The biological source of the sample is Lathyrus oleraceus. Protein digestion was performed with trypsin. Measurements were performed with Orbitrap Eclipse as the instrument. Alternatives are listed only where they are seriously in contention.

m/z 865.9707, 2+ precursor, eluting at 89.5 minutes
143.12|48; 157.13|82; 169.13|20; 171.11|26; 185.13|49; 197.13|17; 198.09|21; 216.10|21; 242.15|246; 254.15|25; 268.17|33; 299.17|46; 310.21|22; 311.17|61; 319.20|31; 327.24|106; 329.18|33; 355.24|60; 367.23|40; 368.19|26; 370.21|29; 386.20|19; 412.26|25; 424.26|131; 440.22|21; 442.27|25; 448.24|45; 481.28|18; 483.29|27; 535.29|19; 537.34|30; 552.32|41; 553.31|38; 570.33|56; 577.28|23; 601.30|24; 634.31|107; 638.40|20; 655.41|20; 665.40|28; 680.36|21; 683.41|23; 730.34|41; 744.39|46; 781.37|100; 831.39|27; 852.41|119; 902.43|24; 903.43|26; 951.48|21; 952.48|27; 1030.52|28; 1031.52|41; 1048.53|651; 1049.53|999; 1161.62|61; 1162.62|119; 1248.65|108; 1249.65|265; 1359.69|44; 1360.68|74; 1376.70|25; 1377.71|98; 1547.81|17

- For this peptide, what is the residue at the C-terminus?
  That is lysine (K).

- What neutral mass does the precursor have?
  First m/z − 1.00728, then × 2: 1729.927 Da.

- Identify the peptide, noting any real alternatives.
  ALGLQSLPVAFGEETAK (0.99)

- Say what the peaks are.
  319.20 → y3
448.24 → y4
577.28 → y5
634.31 → y6
781.37 → y7
852.41 → y8
951.48 → y9
1048.53 → y10
1161.62 → y11
1248.65 → y12
1376.70 → y13
185.13 → b2
242.15 → b3
355.24 → b4
483.29 → b5
570.33 → b6
683.41 → b7
1030.52 → y10-H2O
1359.69 → y13-NH3
552.32 → b6-H2O
665.40 → b7-H2O
157.13 → a2
327.24 → a4
655.41 → a7
143.12 → int LG-CO
169.13 → int PV-CO
171.11 → int LG
197.13 → int PV
198.09 → int QS-H2O
216.10 → int QS
268.17 → int PVA
299.17 → int GLQ
310.21 → int LPV
311.17 → int LQS-H2O
329.18 → int LQS
386.20 → int GLQS
412.26 → int LGLQ
442.27 → int LQSL
601.30 → int PVAFGE
1360.68 → y13-NH3 13C